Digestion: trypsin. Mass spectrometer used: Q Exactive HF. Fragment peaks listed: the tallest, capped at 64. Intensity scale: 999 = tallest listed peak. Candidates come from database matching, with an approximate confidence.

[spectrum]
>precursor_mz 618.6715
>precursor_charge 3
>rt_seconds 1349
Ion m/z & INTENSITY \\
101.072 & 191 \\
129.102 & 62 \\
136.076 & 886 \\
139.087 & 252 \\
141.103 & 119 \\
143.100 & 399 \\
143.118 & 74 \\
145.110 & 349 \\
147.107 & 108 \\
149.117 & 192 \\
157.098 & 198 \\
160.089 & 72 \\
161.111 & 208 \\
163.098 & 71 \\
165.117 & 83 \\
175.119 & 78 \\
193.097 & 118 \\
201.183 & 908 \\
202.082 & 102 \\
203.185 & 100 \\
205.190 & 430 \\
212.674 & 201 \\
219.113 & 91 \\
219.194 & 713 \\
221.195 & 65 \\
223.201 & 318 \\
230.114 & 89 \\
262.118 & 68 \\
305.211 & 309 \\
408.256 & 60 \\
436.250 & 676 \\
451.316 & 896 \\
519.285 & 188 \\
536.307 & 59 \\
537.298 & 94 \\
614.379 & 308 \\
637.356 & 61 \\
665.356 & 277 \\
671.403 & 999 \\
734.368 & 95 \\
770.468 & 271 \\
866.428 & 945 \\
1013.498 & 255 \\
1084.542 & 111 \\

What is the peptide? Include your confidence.
(itraq8)-MTQSNFAVGYK(itraq8)
Probability correct: 99%

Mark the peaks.
m/z 451.316: y1 +K(itraq8)
m/z 614.379: y2 +Y
m/z 671.403: y3 +G
m/z 770.468: y4 +V
m/z 436.250: b1 +(itraq8)-M
m/z 537.298: b2 +T
m/z 665.356: b3 +Q
m/z 866.428: b5 +SN
m/z 1013.498: b6 +F
m/z 1084.542: b7 +A
m/z 519.285: b2-H2O
m/z 408.256: a1
m/z 637.356: a3
m/z 129.102: int VG-CO
m/z 157.098: int VG
m/z 202.082: int SN
m/z 219.113: int FA
m/z 230.114: int TQ
m/z 262.118: int NF
m/z 101.072: imm. Q
m/z 136.076: imm. Y
m/z 305.211: tag ion